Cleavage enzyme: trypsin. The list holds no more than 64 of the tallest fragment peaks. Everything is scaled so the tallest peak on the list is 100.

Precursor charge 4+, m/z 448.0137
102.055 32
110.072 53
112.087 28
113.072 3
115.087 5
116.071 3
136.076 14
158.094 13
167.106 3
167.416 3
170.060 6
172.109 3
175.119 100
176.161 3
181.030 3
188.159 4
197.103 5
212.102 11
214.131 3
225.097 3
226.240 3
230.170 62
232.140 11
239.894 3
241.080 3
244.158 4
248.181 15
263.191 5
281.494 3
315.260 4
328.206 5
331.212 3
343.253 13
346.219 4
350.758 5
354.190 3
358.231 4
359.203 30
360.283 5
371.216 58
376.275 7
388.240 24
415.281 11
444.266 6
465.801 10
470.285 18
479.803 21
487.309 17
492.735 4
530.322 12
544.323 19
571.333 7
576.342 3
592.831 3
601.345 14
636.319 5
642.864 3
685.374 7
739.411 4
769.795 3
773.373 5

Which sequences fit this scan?
[TMT6plex]-LK[TMT6plex]EEENTVGRR
Confidence: 99%

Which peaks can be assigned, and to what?
y_1	175.119
y_3	388.240
y_4	487.309
y_4^2	244.158
b_1	343.253
b_2^2	350.758
b_3^2	415.281
b_4^2	479.803
b_5^2	544.323
b_6^2	601.345
y_1-17	158.094
y_3-17	371.216
y_4-17	470.285
y_5-17	571.333
y_6-17	685.374
b_6-17^2	592.831
b_7-18^2	642.864
a_1	315.260
int(GR)	214.131
imm. E	102.055
imm. R-17	112.087
tag ion	230.170